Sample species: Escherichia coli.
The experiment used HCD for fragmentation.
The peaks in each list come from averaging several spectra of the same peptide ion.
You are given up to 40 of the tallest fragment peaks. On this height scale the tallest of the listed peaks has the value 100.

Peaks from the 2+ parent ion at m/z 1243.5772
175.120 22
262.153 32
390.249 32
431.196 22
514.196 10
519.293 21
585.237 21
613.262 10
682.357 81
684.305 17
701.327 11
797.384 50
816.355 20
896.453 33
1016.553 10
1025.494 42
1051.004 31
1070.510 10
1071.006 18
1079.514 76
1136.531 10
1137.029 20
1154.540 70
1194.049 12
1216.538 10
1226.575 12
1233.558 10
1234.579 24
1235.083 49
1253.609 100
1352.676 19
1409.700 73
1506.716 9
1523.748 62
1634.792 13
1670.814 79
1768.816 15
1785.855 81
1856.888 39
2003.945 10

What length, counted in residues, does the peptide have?
22 residues in total.

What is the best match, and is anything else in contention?
VNDGPFADFNGVVEEVDYEKSR [0.99]

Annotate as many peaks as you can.
* 175.12 = y1
* 262.15 = y2
* 390.25 = y3
* 431.20 = int PFAD
* 519.29 = y4
* 613.26 = b6-NH3
* 682.36 = y5
* 684.31 = b7-NH3
* 701.33 = b7
* 797.38 = y6
* 816.36 = b8
* 896.45 = y7
* 1025.49 = y8
* 1051.00 = y18(2+)
* 1070.51 = y19-H2O(2+)
* 1071.01 = y19-NH3(2+)
* 1079.51 = y19(2+)
* 1136.53 = y9-H2O
* 1137.03 = y20(2+)
* 1154.54 = y9
* 1194.05 = y21(2+)
* 1216.54 = b12-NH3
* 1233.56 = b12
* 1234.58 = p-H2O(2+)
* 1235.08 = p-NH3(2+)
* 1253.61 = y10
* 1352.68 = y11
* 1409.70 = y12
* 1506.72 = y13-NH3
* 1523.75 = y13
* 1670.81 = y14
* 1768.82 = y15-NH3
* 1785.86 = y15
* 1856.89 = y16
* 2003.95 = y17

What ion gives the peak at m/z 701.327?
The ion observed at m/z 701.327 is b7. It represents the first 7 residues (VNDGPFA), charge 1+.

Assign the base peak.
The peak at m/z 1253.609 is the ion y10, which here means the last 10 residues (VEEVDYEKSR), charge 1+.

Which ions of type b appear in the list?
b7, b8 and b12.

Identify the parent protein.
Transcription termination/antitermination protein NusG (nusG, P0AFG0), residues 136 to 157.